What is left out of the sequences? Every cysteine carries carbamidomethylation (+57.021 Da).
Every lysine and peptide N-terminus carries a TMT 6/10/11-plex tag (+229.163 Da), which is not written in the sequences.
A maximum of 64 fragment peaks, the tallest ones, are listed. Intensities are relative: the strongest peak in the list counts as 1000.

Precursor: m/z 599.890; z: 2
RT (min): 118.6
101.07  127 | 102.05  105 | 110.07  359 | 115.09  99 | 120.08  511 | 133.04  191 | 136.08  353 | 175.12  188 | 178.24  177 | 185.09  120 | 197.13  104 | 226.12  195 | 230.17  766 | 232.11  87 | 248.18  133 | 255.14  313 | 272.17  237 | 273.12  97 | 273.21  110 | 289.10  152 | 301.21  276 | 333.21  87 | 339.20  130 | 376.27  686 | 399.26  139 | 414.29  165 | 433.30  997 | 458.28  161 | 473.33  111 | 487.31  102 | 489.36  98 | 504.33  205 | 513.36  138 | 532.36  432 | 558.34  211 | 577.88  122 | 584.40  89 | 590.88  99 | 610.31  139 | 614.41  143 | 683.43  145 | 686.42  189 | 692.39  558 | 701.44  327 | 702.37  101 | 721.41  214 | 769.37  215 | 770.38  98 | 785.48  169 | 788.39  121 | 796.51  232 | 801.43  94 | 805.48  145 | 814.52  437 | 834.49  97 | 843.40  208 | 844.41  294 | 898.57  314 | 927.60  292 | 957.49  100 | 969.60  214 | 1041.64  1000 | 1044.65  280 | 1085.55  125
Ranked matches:
* LAVTSLIPR (low, 60%)
* ALVTSLIPR (very low, 35%)
The order of two neighbouring residues is in doubt.
Neutral mass: 1197.765 Da
Ion assignments under the best match: y1 at 175.12 | tag ion at 230.17 | y2-NH3 at 255.14 | y2 at 272.17 | b2 at 414.29 | b3 at 513.36 | precursor-H2O++ at 590.88 | b4 at 614.41 | b5-H2O at 683.43 | y6 at 686.42 | b5 at 701.44 | y7 at 785.48 | b6-H2O at 796.51 | b6 at 814.52 | b7 at 927.60

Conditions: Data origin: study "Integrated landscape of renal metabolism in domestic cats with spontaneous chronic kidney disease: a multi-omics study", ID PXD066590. Origin (species): Felis catus. Conditions of this sample: material: kidney cortex. Enzymatic digestion was performed using trypsin. Data acquired on Orbitrap Fusion Lumos.